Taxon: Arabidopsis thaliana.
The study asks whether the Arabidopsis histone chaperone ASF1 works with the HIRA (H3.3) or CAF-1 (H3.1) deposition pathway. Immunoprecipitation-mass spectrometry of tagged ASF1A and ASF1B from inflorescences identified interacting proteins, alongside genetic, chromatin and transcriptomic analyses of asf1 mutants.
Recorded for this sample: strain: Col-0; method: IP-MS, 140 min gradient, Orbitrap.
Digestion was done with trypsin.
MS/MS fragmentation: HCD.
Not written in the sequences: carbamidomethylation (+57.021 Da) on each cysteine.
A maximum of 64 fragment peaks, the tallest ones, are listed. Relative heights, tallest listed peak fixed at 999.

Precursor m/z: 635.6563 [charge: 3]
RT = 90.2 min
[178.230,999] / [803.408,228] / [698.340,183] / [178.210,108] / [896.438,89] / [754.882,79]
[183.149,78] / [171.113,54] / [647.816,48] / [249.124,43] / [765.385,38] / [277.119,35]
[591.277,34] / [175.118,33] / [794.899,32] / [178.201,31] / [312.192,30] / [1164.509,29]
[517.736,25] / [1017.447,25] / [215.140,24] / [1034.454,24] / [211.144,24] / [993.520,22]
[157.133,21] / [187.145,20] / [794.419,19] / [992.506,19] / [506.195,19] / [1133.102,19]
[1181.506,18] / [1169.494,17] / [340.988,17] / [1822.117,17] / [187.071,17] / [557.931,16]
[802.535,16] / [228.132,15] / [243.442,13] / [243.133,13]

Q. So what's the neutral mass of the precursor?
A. The calculation (m/z − 1.00728) × 3 returns 1903.947 Da.

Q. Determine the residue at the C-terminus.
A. R, that is, arginine.

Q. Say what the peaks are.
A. [(171.11, "b2"), (175.12, "y1"), (312.19, "int(PIT)"), (517.74, "y8 2+"), (591.28, "y9 2+"), (647.82, "y10 2+"), (698.34, "y11 2+"), (754.88, "y12 2+"), (794.90, "y13-NH3 2+"), (803.41, "y13 2+"), (896.44, "y15 2+"), (1017.45, "y8-NH3"), (1034.45, "y8"), (1164.51, "y9-NH3")]

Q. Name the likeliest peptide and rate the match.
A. LGEPITLFGEQEMERR (0.99)

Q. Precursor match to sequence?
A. We calculate m/z 635.6560, so the error is +0.5 ppm.

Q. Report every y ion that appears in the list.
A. y1, y8, y9, y10, y11, y12, y13 and y15.

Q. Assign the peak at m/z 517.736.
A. The peak at m/z 517.736 is assigned to y8 2+, which represents the last 8 residues (GEQEMERR), charge 2+.